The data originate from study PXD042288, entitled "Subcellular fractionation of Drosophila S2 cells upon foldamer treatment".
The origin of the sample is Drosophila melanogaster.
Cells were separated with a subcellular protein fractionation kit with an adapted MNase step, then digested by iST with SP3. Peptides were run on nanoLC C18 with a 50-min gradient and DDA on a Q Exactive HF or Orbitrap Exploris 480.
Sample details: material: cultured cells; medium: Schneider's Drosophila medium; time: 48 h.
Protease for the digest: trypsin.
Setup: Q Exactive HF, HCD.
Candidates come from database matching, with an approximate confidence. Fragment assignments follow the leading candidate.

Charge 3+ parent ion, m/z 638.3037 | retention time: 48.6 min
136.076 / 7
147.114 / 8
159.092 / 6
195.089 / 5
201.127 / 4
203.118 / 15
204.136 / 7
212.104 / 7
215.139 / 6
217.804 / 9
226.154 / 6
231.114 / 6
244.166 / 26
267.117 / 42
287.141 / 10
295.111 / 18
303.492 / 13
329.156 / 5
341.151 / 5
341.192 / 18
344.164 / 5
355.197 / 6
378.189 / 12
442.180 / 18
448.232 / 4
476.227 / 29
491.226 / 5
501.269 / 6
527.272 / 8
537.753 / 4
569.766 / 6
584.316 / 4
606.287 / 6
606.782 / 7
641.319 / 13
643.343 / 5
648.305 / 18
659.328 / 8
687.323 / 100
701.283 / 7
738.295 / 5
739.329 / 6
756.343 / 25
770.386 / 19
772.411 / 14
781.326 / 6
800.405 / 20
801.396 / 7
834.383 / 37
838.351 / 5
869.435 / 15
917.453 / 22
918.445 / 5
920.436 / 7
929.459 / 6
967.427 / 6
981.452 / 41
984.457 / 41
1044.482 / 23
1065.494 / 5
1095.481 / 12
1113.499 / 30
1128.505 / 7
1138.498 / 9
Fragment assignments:
y1 +K	147.114
y2 +G	204.136
y3 +H	341.192
y4 +W	527.272
y5 +N	641.319
y6 +D	756.343
y7 +L	869.435
y8 +D	984.457
y9 +E	1113.499
b3 +GRD	329.156
b4 +F	476.227
b5++ +P	287.141
b6 +N	687.323
b6++	344.164
b7 +I	800.405
b8 +E	929.459
b9 +D	1044.482
y6-NH3	739.329
y8-NH3	967.427
y9-H2O	1095.481
a4	448.232
a6	659.328
a7	772.411
internal HG	195.089
internal PN	212.104
imm. W	159.092
Proposed peptide: GRDFPNIEDLDNWHGK (99%)
Molecular formula: C84H121N25O27 | Bond coverage: 13 of 15 | From protein: transketolase (Tkt, Q9VHN7)